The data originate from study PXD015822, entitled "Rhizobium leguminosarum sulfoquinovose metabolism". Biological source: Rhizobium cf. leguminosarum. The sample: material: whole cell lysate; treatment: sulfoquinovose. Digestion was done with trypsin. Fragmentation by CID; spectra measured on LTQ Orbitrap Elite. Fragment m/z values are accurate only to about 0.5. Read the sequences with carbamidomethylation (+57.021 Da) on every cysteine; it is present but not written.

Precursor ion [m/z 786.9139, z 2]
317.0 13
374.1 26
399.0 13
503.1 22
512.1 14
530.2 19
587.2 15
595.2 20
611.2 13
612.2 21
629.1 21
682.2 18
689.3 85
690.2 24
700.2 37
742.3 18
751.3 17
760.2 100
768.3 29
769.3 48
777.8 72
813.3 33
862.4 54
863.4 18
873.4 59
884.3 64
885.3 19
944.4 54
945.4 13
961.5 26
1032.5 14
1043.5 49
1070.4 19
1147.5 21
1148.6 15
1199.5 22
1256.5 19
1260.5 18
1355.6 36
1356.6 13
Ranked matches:
* SAEEIVALAWEGVAK	0.99
Modified residues: none; Bonds covered: 9 of 14; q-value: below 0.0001; Order not shown by the fragments: S1-I5, A14-K15
Fragment matches: 317.0 -> y3; 374.1 -> y4; 399.0 -> b4-18; 503.1 -> y5; 512.1 -> b5-18; 530.2 -> b5; 611.2 -> b6-18; 612.2 -> b6-17; 629.1 -> b6; 682.2 -> b7-18; 689.3 -> y6; 690.2 -> y6 13C; 700.2 -> b7; 742.3 -> y7-18; 760.2 -> y7; 777.8 -> prec-18^2; 813.3 -> b8; 873.4 -> y8; 884.3 -> b9; 885.3 -> b9 13C; 944.4 -> y9; 945.4 -> y9 13C; 1043.5 -> y10; 1070.4 -> b10; 1199.5 -> b11; 1256.5 -> b12; 1355.6 -> b13; 1356.6 -> b13 13C